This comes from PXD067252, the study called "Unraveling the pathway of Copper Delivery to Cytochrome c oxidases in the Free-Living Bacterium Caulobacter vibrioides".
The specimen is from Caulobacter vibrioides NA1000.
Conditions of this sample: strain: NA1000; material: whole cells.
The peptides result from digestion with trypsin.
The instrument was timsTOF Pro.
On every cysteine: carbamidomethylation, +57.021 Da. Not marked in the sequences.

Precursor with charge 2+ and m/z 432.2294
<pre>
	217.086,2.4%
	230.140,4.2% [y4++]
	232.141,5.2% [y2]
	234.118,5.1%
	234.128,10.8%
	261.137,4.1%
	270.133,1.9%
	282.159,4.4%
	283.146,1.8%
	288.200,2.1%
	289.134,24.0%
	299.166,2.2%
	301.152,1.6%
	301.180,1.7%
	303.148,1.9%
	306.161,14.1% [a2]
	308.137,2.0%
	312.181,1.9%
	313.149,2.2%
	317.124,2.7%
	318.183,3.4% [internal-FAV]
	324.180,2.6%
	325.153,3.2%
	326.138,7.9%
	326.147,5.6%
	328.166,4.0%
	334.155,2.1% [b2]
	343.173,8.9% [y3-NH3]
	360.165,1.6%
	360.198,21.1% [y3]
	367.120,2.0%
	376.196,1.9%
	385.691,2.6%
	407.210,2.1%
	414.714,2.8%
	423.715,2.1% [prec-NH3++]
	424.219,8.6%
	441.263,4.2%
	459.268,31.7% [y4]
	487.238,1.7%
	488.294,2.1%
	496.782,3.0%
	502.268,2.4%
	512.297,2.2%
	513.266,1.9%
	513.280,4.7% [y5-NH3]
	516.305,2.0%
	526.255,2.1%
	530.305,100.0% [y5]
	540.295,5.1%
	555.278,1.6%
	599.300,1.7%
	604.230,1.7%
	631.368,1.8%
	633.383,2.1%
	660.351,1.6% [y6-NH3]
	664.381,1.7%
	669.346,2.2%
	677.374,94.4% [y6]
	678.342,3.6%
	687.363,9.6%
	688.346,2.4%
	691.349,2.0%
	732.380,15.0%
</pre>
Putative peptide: WFAVQGR (confidence 99%)
Modified residues: none | Molecular formula: C41H58N12O9 | Monoisotopic mass: 862.4450 Da | Error: -0.8 ppm | Explained intensity: 61% | Cleavages seen: 5 of 6 | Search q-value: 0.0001 | From protein: Aminopeptidase N (pepN, P37893) | Species: Caulobacter vibrioides | Neutral mass: 862.444 Da